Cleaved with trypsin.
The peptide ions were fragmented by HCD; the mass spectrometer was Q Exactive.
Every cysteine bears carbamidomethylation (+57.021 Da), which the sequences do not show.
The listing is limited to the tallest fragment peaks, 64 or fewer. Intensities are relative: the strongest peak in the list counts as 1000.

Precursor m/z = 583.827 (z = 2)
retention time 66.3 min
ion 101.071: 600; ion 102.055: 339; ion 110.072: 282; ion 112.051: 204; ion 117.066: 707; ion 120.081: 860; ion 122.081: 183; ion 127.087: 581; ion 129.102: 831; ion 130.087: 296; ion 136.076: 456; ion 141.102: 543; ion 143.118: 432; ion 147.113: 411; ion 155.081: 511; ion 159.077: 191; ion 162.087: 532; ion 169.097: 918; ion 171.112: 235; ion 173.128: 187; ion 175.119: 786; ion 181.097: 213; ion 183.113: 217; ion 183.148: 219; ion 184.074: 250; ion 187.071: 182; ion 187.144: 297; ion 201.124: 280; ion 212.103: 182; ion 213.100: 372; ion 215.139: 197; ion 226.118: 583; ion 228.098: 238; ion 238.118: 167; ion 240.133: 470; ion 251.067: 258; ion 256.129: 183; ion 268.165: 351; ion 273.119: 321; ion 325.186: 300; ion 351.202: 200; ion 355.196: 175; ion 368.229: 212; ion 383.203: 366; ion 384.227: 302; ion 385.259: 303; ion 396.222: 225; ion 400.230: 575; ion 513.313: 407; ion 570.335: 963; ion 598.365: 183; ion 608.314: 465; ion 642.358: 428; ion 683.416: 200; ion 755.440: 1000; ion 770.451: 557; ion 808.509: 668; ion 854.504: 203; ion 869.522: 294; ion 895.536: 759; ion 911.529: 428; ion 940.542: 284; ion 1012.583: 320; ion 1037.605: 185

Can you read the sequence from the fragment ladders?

Precursor (2+) at m/z 583.827: neutral mass 1165.639 Da.

Beginning at water plus a proton (19.018), read the y ions from the C-terminus:
y1 175.119: +156.101 = R
y3 400.230: +225.111 = possibly P + Q (order not shown)
y4 513.313: +113.083 = L/I
y5 642.358: +129.045 = E
y6 755.440: +113.082 = L/I
y7 854.504: +99.064 = V
y8 911.529: +57.025 = G
y9 1012.583: +101.054 = T
Between the last y ion and the whole peptide (MH+): 154.06 = possibly G + P (order not shown)

The b ladder begins at 1.007 (a proton) and is read from the N-terminus:
b2 155.081: +154.074 = possibly G + P (order not shown)
b3 256.129: +101.048 = T

Combined: <gap 154.074>TGVLEL<gap 225.111>R. These steps give only the mass of each gap. L is written for L/I.

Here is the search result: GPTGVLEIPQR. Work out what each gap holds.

154.074 = GP (calculated 154.074)
225.111 = PQ (calculated 225.111)
Its calculated mass is 1165.646 Da, and the precursor gives 1165.639.

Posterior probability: 90%
Fragment ions: immonium Q (101.071) | immonium E (102.055) | a2 (127.087) | b2 (155.081) | y1 (175.119) | b3-H2O (238.118) | b3 (256.129) | internal PTGV (355.196) | y3-NH3 (383.203) | y3 (400.230) | y4 (513.313) | y5 (642.358) | y6 (755.440) | y7 (854.504) | y8 (911.529) | y9 (1012.583)